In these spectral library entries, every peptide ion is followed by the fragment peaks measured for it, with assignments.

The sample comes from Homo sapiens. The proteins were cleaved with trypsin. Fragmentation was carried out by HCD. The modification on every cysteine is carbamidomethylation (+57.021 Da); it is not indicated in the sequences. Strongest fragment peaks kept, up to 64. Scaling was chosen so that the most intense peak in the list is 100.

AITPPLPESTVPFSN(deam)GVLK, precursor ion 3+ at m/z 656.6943
> 129.102[7] = y1-H2O
> 133.085[2]
> 145.097[8]
> 147.112[8] = y1
> 157.133[23] = a2
> 173.091[9]
> 173.128[100] = int. TV-CO
> 185.128[25] = b2
> 187.108[2]
> 201.123[37] = int. TV
> 217.133[7] = int. PF-CO
> 227.103[5] = int. PE
> 245.127[3] = int. PF
> 260.196[8] = y2
> 284.159[7]
> 286.175[16] = b3
> 302.169[8]
> 308.196[7] = int. PPL
> 331.232[5]
> 332.160[2] = int. PFS
> 355.194[6]
> 379.159[3]
> 409.244[3] = int. ITPP
> 416.288[11] = y4
> 419.851[5]
> 431.737[51] = y8++
> 437.862[3]
> 453.854[3]
> 486.254[5]
> 494.297[11]
> 531.311[3] = y5
> 534.288[2] = int. PPLPE
> 575.274[3]
> 593.366[13] = b6
> 603.278[3] = int. PFSN(deam)GV
> 618.347[13] = y6
> 621.319[2] = int. PPLPES
> 646.845[5]
> 686.344[7]
> 692.426[6]
> 704.360[11]
> 722.364[3]
> 765.407[9] = y7
> 787.389[2]
> 794.423[2]
> 803.419[8]
> 805.402[6]
> 807.463[15]
> 821.433[6]
> 841.954[13] = y16++
> 844.448[6] = y8-H2O
> 862.466[71] = y8
> 864.454[6]
> 904.462[2]
> 938.501[18]
> 940.491[3] = y18-NH3++
> 961.522[2] = y9
> 989.518[8] = b10-H2O
> 1007.527[6] = b10
> 1009.535[10]
> 1110.368[2]
> 1110.586[40]
> 1112.573[9]
> 1834.266[2]
Confidence: 99%

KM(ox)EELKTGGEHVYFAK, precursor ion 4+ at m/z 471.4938
> 110.073[34] = imm H
> 120.082[19] = imm F
> 129.103[100] = y1-H2O
> 130.087[24] = y1-NH3
> 136.077[26] = imm Y
> 147.114[28] = y1
> 159.093[7]
> 195.090[6]
> 195.115[6]
> 212.141[6] = b2-CH4SO
> 218.152[25] = y2
> 283.147[7] = int. YF-CO
> 311.143[7] = int. YF
> 365.222[19] = y3
> 382.711[11] = y6++
> 406.130[6] = int. M(ox)EE
> 410.209[12] = int. VYF
> 419.540[17] = b11+++
> 447.235[6] = y7++
> 450.583[9] = y12+++
> 451.242[22]
> 451.488[15]
> 451.737[10]
> 452.562[8] = b12+++
> 452.897[8] = b12+++ M+1
> 455.494[7] = parent-CH4SO++++
> 455.744[7] = parent-CH4SO++++ M+1
> 462.734[6]
> 467.238[34] = b8++
> 467.488[28]
> 475.744[9] = y8++
> 496.268[9]
> 504.256[31] = y9++
> 506.917[7] = b13+++
> 517.200[13] = b4-NH3
> 528.286[49] = y4
> 534.224[13] = b4
> 545.774[7] = y10-H2O++
> 546.276[8] = y10-H2O++ M+1
> 551.271[6] = b10-H2O++
> 554.779[65] = y10++
> 560.275[10] = b10++
> 564.293[16]
> 583.316[10] = b5-CH4SO
> 585.622[11] = y15+++
> 596.805[11]
> 606.290[6]
> 610.302[6]
> 614.807[10]
> 618.830[11] = y11++
> 619.323[12]
> 619.816[5]
> 620.294[18] = b11-NH3++
> 627.360[23] = y5
> 628.805[34] = b11++
> 630.290[7] = b5-NH3
> 647.314[15] = b5
> 664.347[11]
> 669.831[7] = b12-NH3++
> 678.343[13] = b12++
> 682.350[7]
> 683.344[6]
> 759.875[9] = b13++
> 764.413[8] = y6
Confidence: 99%

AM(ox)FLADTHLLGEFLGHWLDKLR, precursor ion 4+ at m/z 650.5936
> 110.071[26] = imm H
> 120.081[30] = imm F
> 127.086[6]
> 136.075[6]
> 138.055[100]
> 155.081[20] = b2-CH4SO
> 175.119[10] = y1
> 195.087[7] = int. GH
> 202.053[32]
> 219.079[39] = b2
> 233.164[28] = int. FL-CO
> 239.114[12] = int. TH
> 261.159[12] = int. FL
> 352.197[6] = int. THL
> 359.028[7]
> 366.148[18] = b3
> 416.297[29] = y3
> 420.205[6]
> 447.224[5] = int. FLAD
> 484.276[14] = y7++
> 510.268[7]
> 512.786[9] = y8++
> 531.325[11] = y4
> 538.262[9]
> 569.332[6] = y9++
> 612.011[6] = y15+++
> 612.340[9] = y15+++ M+1
> 617.083[6]
> 630.343[6]
> 634.844[11]
> 635.091[8]
> 642.868[7] = y10++
> 643.363[8] = y10++ M+1
> 644.409[24] = y5
> 645.689[14] = y16+++
> 684.033[5] = y17+++
> 685.330[5]
> 702.367[5]
> 707.710[22] = y18+++
> 708.047[32] = y18+++ M+1
> 735.895[27] = y12++
> 736.397[27] = y12++ M+1
> 745.408[21] = y19+++
> 768.427[8]
> 788.760[7]
> 792.436[35] = y13++
> 794.432[32] = y20+++
> 794.763[58] = y20+++ M+1
> 798.408[6]
> 830.487[39] = y6
> 832.484[5]
> 848.979[21] = y14++
> 917.503[10] = y15++
> 918.009[12] = y15++ M+1
> 967.542[7] = y7
> 968.542[12]
> 1024.569[23] = y8
> 1026.045[9]
> 1061.063[21] = y18++
> 1062.549[7]
> 1097.556[6]
> 1137.658[6] = y9
> 1470.788[5] = y12
> 1471.791[5] = y12 M+1
Confidence: 99%

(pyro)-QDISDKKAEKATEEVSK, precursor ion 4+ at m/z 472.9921
> 102.055[12] = imm E
> 110.072[57]
> 120.081[12]
> 129.066[4]
> 129.103[100] = y1-H2O
> 130.086[20] = y1-NH3
> 136.076[12]
> 141.066[3]
> 141.103[3]
> 147.113[15] = y1
> 155.081[8]
> 157.061[2]
> 166.061[3]
> 173.092[3]
> 175.119[16]
> 181.060[14]
> 183.113[28]
> 195.114[3]
> 199.109[4]
> 201.123[26]
> 203.065[2]
> 211.107[3]
> 216.135[5] = y2-H2O
> 226.119[4]
> 227.066[4] = b2
> 229.119[3]
> 234.145[25] = y2
> 235.119[10]
> 240.135[3]
> 241.628[2]
> 244.130[3]
> 272.170[3]
> 299.158[4]
> 312.155[8] = a3
> 313.150[3]
> 333.213[3] = y3
> 340.149[3] = b3
> 359.181[2]
> 360.140[3] = int. TEE
> 363.199[3]
> 367.244[7]
> 368.691[2]
> 444.243[8] = y4-H2O
> 460.783[2]
> 462.254[4] = y4
> 482.269[3]
> 486.749[8]
> 500.260[2]
> 501.263[3]
> 502.265[3]
> 515.957[3]
> 517.271[8] = y14+++
> 533.267[3]
> 534.260[3]
> 581.957[3]
> 591.298[5] = y5
> 597.309[35]
> 601.329[4] = y11-H2O++
> 610.328[3] = y11++
> 692.359[13]
> 734.369[8]
> 763.383[8] = y7
> 783.496[2]
> 811.489[11]
Confidence: 99%